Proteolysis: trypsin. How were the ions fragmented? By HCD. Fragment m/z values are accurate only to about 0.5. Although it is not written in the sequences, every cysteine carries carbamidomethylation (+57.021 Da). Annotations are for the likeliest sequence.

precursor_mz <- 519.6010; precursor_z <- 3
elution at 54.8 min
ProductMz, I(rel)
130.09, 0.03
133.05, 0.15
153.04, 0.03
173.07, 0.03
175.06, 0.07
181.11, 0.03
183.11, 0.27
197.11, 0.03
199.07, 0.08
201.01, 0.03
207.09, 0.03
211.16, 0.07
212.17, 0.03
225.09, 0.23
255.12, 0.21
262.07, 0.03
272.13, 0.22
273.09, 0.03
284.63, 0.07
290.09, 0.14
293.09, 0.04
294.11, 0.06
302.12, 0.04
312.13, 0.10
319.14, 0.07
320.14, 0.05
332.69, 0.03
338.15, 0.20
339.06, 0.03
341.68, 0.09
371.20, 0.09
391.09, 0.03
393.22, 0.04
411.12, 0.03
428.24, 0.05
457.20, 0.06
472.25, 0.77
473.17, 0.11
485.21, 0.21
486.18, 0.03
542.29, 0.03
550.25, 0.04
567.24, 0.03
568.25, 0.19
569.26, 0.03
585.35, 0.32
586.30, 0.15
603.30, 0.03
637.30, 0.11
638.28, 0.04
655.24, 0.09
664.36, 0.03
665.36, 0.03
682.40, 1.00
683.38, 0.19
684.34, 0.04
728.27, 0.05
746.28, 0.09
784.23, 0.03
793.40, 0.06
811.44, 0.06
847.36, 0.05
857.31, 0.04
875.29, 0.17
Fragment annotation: 175.06 = y1+ +R, 272.13 = y2+ +P, 371.20 = y3+ +V, 472.25 = y4+ +T, 585.35 = y5+ +I, 682.40 = y6+ +P, 341.68 = y6++, 811.44 = y7+ +E, 225.09 = b2+ +HS, 338.15 = b3+ +L, 485.21 = b4+ +F, 746.28 = b6+ +TC, 875.29 = b7+ +E, 255.12 = y2-NH3+, 664.36 = y6-H2O+, 665.36 = y6-NH3+, 793.40 = y7-H2O+, 207.09 = b2-H2O+, 568.25 = b5-H2O+, 728.27 = b6-H2O+, 857.31 = b7-H2O+, 197.11 = a2+, 473.17 = y4+ M+1, 569.26 = b5-H2O+ M+1, 683.38 = y6+ M+1
Peptide: HSLFTCEPITVPR 99%
Modifications: only the fixed ones; Monoisotopic mass: 1555.7817 Da; Precursor error: -0.3 ppm; Explained intensity: 66%; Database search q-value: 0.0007; Cleavage: one end was not made by the enzyme